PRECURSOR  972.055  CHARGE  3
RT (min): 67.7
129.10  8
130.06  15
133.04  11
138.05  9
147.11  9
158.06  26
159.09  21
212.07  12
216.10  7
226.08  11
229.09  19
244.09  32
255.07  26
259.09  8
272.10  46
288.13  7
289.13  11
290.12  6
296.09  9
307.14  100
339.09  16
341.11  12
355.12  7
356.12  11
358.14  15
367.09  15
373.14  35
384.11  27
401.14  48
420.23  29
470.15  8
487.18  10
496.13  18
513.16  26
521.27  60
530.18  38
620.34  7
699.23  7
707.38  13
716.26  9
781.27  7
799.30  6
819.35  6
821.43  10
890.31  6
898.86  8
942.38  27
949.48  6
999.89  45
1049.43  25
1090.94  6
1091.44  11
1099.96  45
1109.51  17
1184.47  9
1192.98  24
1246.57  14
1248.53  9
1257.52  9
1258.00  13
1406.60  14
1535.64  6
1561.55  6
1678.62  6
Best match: (+43.01)-NNEEWTVDSC(+57.02)TEC(+57.02)HC(+57.02)QNSVTIC(+57.02)K (more likely than not, 80%); else anything else (less likely, 20%)
Ion assignments: 129.10: y1-H2O | 133.04: Imm-C(cam) | 147.11: y1 | 158.06: b1 | 159.09: Imm-W | 216.10: internal NE-CO | 226.08: internal NE-H2O | 244.09: internal NE | 255.07: b2-NH3 | 259.09: internal EE | 272.10: b2 | 288.13: internal WT | 289.13: y2-H2O | 290.12: y2-NH3 | 307.14: y2 | 355.12: internal NEE-H2O | 373.14: internal NEE | 384.11: b3-NH3 | 401.14: b3 | 420.23: y3 | 513.16: b4-NH3 | 521.27: y4 | 530.18: b4 | 620.34: y5 | 699.23: b5-NH3 | 707.38: y6 | 716.26: b5 | 799.30: b6-H2O | 821.43: y7 | 898.86: y14++ | 942.38: y15++ | 949.48: y8 | 999.89: y16++ | 1049.43: y17++ | 1090.94: y18-H2O++ | 1091.44: y18-NH3++ | 1099.96: y18++ | 1109.51: y9 | 1184.47: y19-NH3++ | 1192.98: y19++ | 1246.57: y10 | 1257.52: y20++ | 1406.60: y11 | 1535.64: y12

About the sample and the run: The biological source of the sample is Homo sapiens. Conditions of this sample: material: L-PRF conditioned medium; extract: conditioned medium, 3 kDa ultrafiltration. Proteolytic enzyme: trypsin. Data were collected with HCD fragmentation on LTQ Orbitrap Elite.